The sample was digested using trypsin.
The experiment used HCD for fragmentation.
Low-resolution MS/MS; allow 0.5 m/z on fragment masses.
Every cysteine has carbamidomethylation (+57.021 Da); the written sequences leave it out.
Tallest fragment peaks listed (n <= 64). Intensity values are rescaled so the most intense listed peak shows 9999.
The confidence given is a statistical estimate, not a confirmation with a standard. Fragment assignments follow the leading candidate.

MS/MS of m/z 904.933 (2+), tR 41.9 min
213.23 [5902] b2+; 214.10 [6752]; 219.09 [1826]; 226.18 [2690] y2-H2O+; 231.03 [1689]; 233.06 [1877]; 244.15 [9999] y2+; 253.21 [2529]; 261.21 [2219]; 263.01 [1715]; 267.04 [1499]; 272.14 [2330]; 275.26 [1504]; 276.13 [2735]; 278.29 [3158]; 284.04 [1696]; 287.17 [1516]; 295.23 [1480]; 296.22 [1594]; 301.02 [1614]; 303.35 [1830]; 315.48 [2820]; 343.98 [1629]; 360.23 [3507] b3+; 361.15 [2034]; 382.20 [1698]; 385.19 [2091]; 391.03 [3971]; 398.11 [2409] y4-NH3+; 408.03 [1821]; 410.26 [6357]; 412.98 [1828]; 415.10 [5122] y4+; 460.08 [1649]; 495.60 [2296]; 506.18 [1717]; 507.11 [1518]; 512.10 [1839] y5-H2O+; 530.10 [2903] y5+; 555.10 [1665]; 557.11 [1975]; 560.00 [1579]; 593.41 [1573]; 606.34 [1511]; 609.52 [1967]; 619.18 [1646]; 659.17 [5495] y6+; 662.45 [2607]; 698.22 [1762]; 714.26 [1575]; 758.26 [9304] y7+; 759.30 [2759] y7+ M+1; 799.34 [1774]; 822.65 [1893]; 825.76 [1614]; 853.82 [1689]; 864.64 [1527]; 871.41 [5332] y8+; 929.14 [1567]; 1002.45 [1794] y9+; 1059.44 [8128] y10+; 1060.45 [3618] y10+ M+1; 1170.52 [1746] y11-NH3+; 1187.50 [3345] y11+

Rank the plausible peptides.
VLFM(ox)DQGMIVEDGNPK, 0.99

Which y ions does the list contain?
y2, y4, y5, y6, y7, y8, y9, y10 and y11.